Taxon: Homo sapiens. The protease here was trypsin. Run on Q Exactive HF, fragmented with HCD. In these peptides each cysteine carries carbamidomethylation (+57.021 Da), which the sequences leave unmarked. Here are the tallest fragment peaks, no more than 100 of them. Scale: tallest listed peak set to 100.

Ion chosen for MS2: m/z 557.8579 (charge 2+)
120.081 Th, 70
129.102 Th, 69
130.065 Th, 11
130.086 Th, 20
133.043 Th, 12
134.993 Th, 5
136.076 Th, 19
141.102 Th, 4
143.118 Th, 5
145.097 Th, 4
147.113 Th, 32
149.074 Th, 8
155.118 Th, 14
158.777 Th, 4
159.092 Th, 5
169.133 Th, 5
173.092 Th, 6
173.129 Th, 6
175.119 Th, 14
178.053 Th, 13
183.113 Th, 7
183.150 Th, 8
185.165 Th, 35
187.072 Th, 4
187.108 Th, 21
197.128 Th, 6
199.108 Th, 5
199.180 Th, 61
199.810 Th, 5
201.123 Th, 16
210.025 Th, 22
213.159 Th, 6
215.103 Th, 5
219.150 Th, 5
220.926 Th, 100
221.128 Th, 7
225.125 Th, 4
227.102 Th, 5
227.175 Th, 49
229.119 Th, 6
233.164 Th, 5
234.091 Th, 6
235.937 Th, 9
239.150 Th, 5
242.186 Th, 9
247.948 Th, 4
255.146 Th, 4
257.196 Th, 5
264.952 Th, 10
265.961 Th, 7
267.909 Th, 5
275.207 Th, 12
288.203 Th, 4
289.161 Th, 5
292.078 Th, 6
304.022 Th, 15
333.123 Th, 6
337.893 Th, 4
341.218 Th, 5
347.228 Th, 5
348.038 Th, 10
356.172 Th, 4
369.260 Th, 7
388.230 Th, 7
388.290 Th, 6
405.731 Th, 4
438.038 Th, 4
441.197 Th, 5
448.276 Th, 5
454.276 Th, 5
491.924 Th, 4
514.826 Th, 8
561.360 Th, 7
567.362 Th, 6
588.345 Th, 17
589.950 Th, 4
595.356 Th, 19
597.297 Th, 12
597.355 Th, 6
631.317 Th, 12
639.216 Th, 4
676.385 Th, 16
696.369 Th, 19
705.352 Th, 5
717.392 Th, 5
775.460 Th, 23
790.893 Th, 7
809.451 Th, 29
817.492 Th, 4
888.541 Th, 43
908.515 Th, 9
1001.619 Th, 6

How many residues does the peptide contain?
The peptide is 10 residues long.

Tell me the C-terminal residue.
That is lysine (K).

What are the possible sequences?
* LLLVDLTSLK (prob. 99%)

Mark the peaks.
147.113: y1 +K
347.228: y3 +SL
448.276: y4 +T
561.360: y5 +L
676.385: y6 +D
775.460: y7 +V
388.230: y7^2+
888.541: y8 +L
1001.619: y9 +L
227.175: b2 +LL
129.102: y1-H2O
130.086: y1-NH3
242.186: y2-H2O
199.180: a2
Likely interfering peptide: LVRPEVDVMCTAFHDNEETFLKK (5+), giving b2 213.159, y2 275.207, b3 369.260, y3 388.290, b5 595.356, b7 809.451, b8 908.515